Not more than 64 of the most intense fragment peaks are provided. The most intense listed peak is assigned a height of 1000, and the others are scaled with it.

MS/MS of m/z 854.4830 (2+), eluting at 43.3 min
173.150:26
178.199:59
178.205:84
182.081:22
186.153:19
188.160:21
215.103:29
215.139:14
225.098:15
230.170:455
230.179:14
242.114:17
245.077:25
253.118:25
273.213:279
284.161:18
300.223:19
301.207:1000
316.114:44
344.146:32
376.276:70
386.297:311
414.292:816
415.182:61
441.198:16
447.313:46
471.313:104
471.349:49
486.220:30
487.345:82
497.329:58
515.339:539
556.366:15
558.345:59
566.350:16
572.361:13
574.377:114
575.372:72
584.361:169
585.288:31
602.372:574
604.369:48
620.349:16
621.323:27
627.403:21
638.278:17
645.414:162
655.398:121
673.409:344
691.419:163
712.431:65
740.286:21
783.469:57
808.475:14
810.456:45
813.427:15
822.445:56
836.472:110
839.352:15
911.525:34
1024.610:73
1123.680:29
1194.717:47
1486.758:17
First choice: VDEAVAVLQAHQAK(+229.16), strong, 90%
PTMs: a TMT 6/10/11-plex tag on K14 | Calculated mass: 1706.9518 Da | Error: -0.2 ppm | Cleavages seen: 12 of 13 | Taxon: Mus musculus | Measured neutral mass: 1706.951 Da | Order not fixed by the main ion series: V1-D2
Assignments: 230.170: cleaved tag, 1024.610: y7, 575.372: y3, 376.276: y1, 712.431: y4, 415.182: b4, 558.345: y3-NH3, 783.469: y5, 1194.717: y9, 447.313: y2, 911.525: y6, 344.146: b3, 585.288: b6, 1123.680: y8, 215.103: b2

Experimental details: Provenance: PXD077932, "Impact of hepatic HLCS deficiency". Sampled organism(s): Mus musculus. Sample details: run type: fraction series; material: liver; genotype: Hlcs floxed; time: 24 h fasted; tmt mix: eGFP-injected control and iCre-injected Hlcs liver knockout; fraction: 16. Proteins were subjected to digestion with trypsin. Instrument: Orbitrap Fusion Lumos, HCD.